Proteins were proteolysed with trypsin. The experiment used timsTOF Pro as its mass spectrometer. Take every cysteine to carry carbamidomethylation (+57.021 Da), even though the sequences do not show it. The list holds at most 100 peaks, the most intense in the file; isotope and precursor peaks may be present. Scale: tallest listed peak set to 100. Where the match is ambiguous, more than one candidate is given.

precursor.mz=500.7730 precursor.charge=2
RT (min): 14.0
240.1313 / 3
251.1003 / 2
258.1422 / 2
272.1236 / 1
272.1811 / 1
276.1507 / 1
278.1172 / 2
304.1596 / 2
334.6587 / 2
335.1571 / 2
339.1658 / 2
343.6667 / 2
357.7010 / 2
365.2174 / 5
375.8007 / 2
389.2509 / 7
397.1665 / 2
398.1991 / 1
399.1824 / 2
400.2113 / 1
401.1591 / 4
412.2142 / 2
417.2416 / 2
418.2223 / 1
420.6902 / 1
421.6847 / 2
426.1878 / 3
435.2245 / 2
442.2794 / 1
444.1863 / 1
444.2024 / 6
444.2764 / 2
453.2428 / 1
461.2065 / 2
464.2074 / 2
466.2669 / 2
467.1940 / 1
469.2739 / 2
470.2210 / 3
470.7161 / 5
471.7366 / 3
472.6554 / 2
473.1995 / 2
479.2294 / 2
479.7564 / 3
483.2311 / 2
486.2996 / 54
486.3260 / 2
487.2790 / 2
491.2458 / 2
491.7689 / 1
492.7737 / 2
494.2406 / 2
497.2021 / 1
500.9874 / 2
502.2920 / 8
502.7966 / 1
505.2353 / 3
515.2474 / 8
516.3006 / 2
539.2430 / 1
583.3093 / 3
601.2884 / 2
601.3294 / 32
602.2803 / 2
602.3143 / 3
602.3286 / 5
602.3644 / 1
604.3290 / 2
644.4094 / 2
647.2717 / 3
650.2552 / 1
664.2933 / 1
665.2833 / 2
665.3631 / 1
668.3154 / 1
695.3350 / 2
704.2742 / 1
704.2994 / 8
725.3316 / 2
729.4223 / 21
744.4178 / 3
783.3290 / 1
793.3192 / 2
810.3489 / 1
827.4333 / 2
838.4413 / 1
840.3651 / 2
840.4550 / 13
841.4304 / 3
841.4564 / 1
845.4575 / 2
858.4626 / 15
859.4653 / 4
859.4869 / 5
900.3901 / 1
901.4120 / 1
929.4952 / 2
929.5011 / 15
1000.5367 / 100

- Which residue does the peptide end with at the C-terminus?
  Arginine, written R.

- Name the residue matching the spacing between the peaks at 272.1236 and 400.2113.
  It works out to 128.0877, which fits lysine (K) (residue mass 128.0950).

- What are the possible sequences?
  AAEKDPTIR 0.99

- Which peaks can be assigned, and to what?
  240.1313 internal EK-H2O | 258.1422 internal EK | 272.1236 b3 | 365.2174 y6^2+ | 389.2509 y3 | 400.2113 b4 | 469.2739 y4-NH3 | 470.2210 internal EKDP | 486.2996 y4 | 491.7689 precursor-H2O^2+ | 515.2474 b5 | 583.3093 y5-H2O | 601.3294 y5 | 602.3286 y5 isotope | 695.3350 b7-H2O | 729.4223 y6 | 840.4550 y7-H2O | 841.4304 y7-NH3 | 841.4564 y7-H2O isotope | 858.4626 y7 | 859.4653 y7 isotope | 929.5011 y8 | 1000.5367 precursor